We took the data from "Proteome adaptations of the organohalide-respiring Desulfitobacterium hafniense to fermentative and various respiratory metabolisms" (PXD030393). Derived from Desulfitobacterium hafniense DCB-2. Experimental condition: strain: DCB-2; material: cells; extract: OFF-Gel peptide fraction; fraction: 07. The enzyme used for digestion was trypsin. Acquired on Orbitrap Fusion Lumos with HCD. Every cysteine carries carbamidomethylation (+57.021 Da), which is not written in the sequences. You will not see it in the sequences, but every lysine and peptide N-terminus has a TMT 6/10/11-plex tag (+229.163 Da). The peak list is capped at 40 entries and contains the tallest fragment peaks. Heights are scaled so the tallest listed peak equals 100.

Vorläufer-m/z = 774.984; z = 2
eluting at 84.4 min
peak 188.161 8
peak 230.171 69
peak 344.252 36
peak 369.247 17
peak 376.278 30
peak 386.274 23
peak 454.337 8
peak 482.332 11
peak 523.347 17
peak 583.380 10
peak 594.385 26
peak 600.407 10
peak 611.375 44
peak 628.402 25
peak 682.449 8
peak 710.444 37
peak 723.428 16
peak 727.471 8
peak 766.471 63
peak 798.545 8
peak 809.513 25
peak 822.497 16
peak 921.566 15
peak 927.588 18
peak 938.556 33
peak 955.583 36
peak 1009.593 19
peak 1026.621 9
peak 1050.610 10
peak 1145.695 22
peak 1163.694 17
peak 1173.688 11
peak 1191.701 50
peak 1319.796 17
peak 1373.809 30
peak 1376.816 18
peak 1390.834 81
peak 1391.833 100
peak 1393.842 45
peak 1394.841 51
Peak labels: 376.278 (y1 +K) | 523.347 (y2 +F) | 594.385 (y3 +A) | 723.428 (y4 +E) | 822.497 (y5 +V) | 921.566 (y6 +V) | 1050.610 (y7 +E) | 1163.694 (y8 +L) | 386.274 (b1 +R) | 628.402 (b3 +LE) | 727.471 (b4 +V) | 955.583 (b6 +VE) | 1026.621 (b7 +A) | 1173.688 (b8 +F) | 1145.695 (y8-H2O) | 482.332 (b2-NH3) | 611.375 (b3-NH3) | 710.444 (b4-NH3) | 809.513 (b5-NH3) | 938.556 (b6-NH3) | 1009.593 (b7-NH3) | 600.407 (a3) | 927.588 (a6) | 766.471 (precursor-NH3^2+) | 230.171 (whole tag)
Rank 1: RLEVVEAFK
Probability correct: 99%
Also possible: nothing close
Elemental formula: C66[13C]8H123N15[15N]2O18 | Theoretical neutral mass: 1547.9441 Da | Intensity explained: 56% | Cleavages seen: 8 of 8 | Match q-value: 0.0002 | Residues whose order the peaks leave open: none